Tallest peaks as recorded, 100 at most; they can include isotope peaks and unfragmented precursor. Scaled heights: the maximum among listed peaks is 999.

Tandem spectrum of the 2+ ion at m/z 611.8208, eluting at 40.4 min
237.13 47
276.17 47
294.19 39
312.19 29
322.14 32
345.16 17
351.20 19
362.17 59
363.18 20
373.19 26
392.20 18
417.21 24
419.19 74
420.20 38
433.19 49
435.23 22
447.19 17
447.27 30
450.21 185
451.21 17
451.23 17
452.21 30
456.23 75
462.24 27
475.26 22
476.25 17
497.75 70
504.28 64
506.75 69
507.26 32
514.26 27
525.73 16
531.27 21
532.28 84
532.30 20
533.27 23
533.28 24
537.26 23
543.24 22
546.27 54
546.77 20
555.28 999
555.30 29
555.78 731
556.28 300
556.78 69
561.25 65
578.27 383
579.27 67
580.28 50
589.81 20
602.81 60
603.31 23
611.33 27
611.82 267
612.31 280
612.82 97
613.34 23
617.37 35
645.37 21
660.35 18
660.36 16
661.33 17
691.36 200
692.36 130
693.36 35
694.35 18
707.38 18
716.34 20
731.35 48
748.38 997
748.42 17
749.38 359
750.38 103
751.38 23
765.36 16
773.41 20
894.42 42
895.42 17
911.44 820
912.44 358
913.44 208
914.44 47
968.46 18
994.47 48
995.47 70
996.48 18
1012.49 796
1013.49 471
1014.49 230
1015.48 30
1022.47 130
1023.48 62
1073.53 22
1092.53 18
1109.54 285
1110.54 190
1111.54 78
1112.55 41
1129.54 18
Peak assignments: 276.17: y2 +TR; 450.21: y3 +C(pam); 578.27: y4 +Q; 691.36: y5 +L; 748.38: y6 +G; 911.44: y7 +Y; 456.23: y7(2+); 1012.49: y8 +T; 506.75: y8(2+); 1109.54: y9 +P; 555.28: y9(2+); 312.19: b3 +IPT; 475.26: b4 +Y; 532.28: b5 +G; 645.37: b6 +L; 773.41: b7 +Q; 433.19: y3-17; 561.25: y4-17; 731.35: y6-17; 894.42: y7-17; 994.47: y8-18; 995.47: y8-17; 497.75: y8-18(2+); 546.27: y9-18(2+); 546.77: y9-17(2+); 294.19: b3-18; 514.26: b5-18; 504.28: a5; 617.37: a6; 602.81: prec-18(2+); 611.82: prec(2+); 322.14: internal TYG; 362.17: internal PTY; 419.19: internal PTYG; 462.24: internal YGLQ; 363.18: internal PTY+i; 420.20: internal PTYG+i; 451.21: y3+i; 533.28: b5+i; 555.78: y9(2+)+i; 556.28: y9(2+)+2i; 556.78: y9(2+)+3i; 579.27: y4+i; 580.28: y4+2i; 603.31: prec-18(2+)+i; 612.31: prec(2+)+i; 612.82: prec(2+)+2i; 692.36: y5+i; 693.36: y5+2i; 694.35: y5+3i; 749.38: y6+i; 750.38: y6+2i; 751.38: y6+3i; 895.42: y7-17+i; 912.44: y7+i; 913.44: y7+2i; 914.44: y7+3i; 996.48: y8-17+i; 1013.49: y8+i; 1014.49: y8+2i; 1110.54: y9+i; 1111.54: y9+2i; 1112.55: y9+3i
Proposed peptide: IPTYGLQC(pam)TR (confidence 99%)
Modifications: propionamide on C8
Calculated monoisotopic mass: 1221.6176 Da
Error: +7.7 ppm
Share of listed intensity explained: 91%
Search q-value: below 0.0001
Peptide ends: one end was not made by the enzyme

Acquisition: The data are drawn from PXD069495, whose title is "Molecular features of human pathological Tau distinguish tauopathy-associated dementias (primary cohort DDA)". The sample was taken from Homo sapiens. Sample details: material: cerebral cortex; clinical group: Alzheimer disease; extract: sarkosyl-insoluble fraction. Digestion was done with trypsin. Which instrument? timsTOF Pro.